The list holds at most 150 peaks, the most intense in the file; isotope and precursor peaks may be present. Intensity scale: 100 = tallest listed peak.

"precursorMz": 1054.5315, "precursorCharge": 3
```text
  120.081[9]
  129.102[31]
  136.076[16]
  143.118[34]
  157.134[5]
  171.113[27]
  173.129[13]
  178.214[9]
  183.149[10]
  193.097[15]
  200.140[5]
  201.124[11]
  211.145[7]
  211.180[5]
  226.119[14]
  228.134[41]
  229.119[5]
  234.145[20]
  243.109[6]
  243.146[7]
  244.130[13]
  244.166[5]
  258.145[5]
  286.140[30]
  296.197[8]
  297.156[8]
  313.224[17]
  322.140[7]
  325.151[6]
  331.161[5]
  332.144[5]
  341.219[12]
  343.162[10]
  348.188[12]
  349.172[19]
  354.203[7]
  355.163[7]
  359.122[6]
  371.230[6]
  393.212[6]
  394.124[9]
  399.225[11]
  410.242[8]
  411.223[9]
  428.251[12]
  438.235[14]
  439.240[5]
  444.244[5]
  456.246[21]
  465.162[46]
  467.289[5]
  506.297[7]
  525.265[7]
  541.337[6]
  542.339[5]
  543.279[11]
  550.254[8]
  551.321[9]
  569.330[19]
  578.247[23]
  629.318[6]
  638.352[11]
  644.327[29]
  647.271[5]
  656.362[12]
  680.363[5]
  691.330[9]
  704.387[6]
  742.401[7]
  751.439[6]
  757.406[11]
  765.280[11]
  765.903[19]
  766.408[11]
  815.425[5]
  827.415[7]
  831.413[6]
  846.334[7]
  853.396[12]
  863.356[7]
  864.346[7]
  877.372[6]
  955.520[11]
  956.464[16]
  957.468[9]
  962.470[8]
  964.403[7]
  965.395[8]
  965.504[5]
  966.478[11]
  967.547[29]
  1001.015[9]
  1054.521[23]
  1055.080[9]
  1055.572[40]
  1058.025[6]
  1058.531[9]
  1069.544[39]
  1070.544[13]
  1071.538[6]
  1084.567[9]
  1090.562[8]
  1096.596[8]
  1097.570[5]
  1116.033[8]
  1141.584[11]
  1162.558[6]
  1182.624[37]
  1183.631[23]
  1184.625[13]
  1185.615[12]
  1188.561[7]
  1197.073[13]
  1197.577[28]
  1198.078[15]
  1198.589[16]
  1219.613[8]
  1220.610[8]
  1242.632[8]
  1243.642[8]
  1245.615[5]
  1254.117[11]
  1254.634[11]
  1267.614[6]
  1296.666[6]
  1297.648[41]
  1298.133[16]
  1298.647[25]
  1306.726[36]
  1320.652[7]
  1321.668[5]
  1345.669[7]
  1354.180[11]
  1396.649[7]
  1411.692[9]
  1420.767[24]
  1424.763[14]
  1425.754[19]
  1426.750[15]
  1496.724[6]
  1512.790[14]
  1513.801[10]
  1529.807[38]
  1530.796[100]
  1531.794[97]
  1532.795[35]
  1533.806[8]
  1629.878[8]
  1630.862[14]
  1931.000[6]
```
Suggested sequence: GLGLDLSIYDDAGNQVPLTEKEEELIN(+0.98)KS
Conf.: 0.99
PTMs: deamidation on N27
Chemical formula: C137H221N33O52
Monoisotopic mass: 3160.5663 Da
Error: +2.0 ppm
Explained intensity: 44%
Bond coverage: 17 of 28
Precursor neutral mass: 3160.573 Da
Stretches of unproven order: G1-L2, Y9-D10, A12-V16, P17-L18, E24-I26, K28-S29
Matched peaks: 136.08 (imm. Y); 143.12 (a(2)); 171.11 (b(2)); 200.14 (a(3)); 228.13 (b(3)); 234.15 (y(2)); 243.11 (internal AGN); 286.14 (internal GLD); 313.22 (a(4)); 331.16 (y(3)-H2O); 332.14 (y(3)-NH3); 341.22 (b(4)); 349.17 (y(3)); 359.12 (internal DDAG); 394.12 (internal YDD); 399.23 (internal LGLD); 428.25 (a(5)); 438.24 (b(5)-H2O); 439.24 (b(5)-H2O isotope); 444.24 (y(4)-H2O); 456.25 (b(5)); 465.16 (internal YDDA); 541.34 (a(6)); 551.32 (b(6)-H2O); 569.33 (b(6)); 638.35 (b(7)-H2O); 656.36 (b(7)); 704.39 (y(6)); 751.44 (b(8)-H2O); 765.90 (y(13)²⁺); 766.41 (y(13)²⁺ isotope); 962.47 (y(8)); 1054.52 (parent³⁺); 1058.03 (y(19)²⁺); 1058.53 (y(19)²⁺ isotope); 1090.56 (y(9)); 1162.56 (b(11)); 1188.56 (y(21)-NH3²⁺); 1197.07 (y(21)²⁺); 1197.58 (y(21)²⁺ isotope); 1198.08 (y(21)²⁺ 2nd isotope); 1198.59 (y(21)²⁺ 3rd isotope); 1219.61 (y(10)); 1220.61 (y(10) isotope); 1320.65 (y(11)); 1321.67 (y(11) isotope); 1512.79 (y(13)-H2O); 1513.80 (y(13)-H2O isotope); 1530.80 (y(13)); 1531.79 (y(13) isotope); 1532.80 (y(13) 2nd isotope); 1533.81 (y(13) 3rd isotope)

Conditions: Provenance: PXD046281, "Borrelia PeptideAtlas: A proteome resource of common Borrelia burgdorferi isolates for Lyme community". Species sampled: Borreliella burgdorferi. Sample conditions: run type: fraction series; strain: B31-5A4; extract: total proteome, high pH reversed-phase fractionation; fraction: fraction 12.